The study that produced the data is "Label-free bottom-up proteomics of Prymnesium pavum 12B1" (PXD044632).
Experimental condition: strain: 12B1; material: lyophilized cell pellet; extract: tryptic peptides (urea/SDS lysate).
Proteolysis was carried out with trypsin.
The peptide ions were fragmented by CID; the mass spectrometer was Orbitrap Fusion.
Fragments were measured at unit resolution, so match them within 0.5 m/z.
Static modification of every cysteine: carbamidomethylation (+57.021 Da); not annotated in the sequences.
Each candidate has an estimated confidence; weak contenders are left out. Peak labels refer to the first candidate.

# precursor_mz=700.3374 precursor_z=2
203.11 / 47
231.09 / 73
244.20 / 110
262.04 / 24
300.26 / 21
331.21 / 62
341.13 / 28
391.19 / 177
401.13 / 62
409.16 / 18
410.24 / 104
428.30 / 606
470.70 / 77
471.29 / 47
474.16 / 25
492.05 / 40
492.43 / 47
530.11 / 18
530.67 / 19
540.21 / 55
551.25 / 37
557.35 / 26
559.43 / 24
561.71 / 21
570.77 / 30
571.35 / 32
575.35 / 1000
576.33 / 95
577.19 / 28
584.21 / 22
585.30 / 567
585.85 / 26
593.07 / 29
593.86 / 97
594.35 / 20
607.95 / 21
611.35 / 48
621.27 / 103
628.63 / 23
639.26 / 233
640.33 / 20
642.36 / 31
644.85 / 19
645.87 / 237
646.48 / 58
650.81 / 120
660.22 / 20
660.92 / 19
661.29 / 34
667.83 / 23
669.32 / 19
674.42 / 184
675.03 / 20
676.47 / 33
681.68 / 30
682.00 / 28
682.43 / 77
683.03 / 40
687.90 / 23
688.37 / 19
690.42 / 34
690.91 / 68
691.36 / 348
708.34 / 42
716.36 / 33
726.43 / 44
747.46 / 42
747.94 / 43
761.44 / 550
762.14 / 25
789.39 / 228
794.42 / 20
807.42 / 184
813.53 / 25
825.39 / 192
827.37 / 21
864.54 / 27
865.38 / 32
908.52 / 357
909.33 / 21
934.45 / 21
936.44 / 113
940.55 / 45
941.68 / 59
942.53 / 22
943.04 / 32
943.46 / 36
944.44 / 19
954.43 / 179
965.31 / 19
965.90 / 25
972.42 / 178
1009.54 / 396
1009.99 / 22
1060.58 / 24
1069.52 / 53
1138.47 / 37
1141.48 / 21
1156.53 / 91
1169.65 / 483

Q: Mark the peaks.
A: 244.20 is y(2) +PK, 331.21 is y(3) +S, 428.30 is y(4) +P, 575.35 is y(5) +F, 674.42 is y(6) +V, 761.44 is y(7) +S, 908.52 is y(8) +F, 1009.54 is y(9) +T, 1169.65 is y(10) +C, 585.30 is y(10)²⁺, 650.81 is y(11)²⁺ +M, 231.09 is b(2) +VM, 391.19 is b(3) +C, 639.26 is b(5) +TF, 726.43 is b(6) +S, 825.39 is b(7) +V, 972.42 is b(8) +F, 1069.52 is b(9) +P, 1156.53 is b(10) +S, 410.24 is y(4)-H2O, 557.35 is y(5)-H2O, 474.16 is b(4)-H2O, 621.27 is b(5)-H2O, 708.34 is b(6)-H2O, 807.42 is b(7)-H2O, 954.43 is b(8)-H2O, 1138.47 is b(10)-H2O, 203.11 is a(2), 611.35 is a(5), 691.36 is precursor-H2O²⁺, 576.33 is y(5) isotope, 640.33 is b(5) isotope, 909.33 is y(8) isotope

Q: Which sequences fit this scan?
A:
1. VMCTFSVFPSPK, probability 99%

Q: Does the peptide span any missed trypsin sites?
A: No missed cleavages.

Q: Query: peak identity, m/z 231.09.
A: m/z 231.09: b(2), the first 2 residues (VM), charge 1+.

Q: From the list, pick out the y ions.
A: y2, y3, y4, y5, y6, y7, y8, y9, y10 and y11.